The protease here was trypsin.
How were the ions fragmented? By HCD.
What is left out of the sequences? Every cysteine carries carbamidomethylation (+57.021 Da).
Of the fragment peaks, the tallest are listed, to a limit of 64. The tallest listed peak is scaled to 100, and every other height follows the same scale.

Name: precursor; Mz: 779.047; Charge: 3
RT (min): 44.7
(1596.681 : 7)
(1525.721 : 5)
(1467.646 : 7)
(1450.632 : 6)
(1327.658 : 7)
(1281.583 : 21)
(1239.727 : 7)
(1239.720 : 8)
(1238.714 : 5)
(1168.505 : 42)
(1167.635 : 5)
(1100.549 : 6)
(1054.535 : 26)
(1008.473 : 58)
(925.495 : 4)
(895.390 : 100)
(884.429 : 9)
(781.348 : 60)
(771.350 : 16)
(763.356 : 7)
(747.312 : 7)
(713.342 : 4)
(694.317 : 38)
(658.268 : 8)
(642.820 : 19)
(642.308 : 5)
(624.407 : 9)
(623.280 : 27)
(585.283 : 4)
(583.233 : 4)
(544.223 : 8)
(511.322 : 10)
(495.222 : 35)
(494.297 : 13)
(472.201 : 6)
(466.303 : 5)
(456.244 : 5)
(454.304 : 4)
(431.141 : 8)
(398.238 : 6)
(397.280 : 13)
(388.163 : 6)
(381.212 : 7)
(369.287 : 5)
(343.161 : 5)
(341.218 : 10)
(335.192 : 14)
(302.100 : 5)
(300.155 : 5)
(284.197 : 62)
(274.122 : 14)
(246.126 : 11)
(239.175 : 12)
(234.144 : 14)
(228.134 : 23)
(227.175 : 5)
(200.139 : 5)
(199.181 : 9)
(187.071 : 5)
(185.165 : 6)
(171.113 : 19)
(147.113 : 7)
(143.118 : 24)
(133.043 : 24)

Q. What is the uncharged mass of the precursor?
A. Take the m/z, subtract 1.00728, multiply what remains by 3, and you get 2334.119 Da.

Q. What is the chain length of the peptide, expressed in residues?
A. Its length is 21 residues.

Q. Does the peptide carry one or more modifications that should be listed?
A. None.

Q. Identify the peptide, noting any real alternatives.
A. GIIINLDEGELCLNSAQCTSK
Confidence in the match: confident, 99%
Could also be: none in contention

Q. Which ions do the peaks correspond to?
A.
- y1, 147.11
- y2, 234.14
- y3, 335.19
- y4, 495.22
- y5, 623.28
- y6, 694.32
- y7, 781.35
- y8, 895.39
- y9, 1008.47
- y10, 1168.51
- y11, 1281.58
- y13, 1467.65
- y14, 1596.68
- b2, 171.11
- b3, 284.20
- b4, 397.28
- b5, 511.32
- b6, 624.41
- b9, 925.50
- b10, 1054.54
- b11, 1167.64
- b12, 1327.66
- y13-NH3, 1450.63
- b5-NH3, 494.30
- a2, 143.12
- a4, 369.29
- int. EG, 187.07
- int. II-CO, 199.18
- int. IN-CO, 200.14
- int. II, 227.18
- int. IN, 228.13
- int. LC-CO, 246.13
- int. LC, 274.12
- int. GEL, 300.16
- int. DEG, 302.10
- int. IIN, 341.22
- int. NLD, 343.16
- int. CLN, 388.16
- int. DEGE, 431.14
- int. IIIN, 454.30
- int. INLD, 456.24
- int. NLDE, 472.20
- C(cam) immonium, 133.04

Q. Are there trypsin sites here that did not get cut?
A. There are none.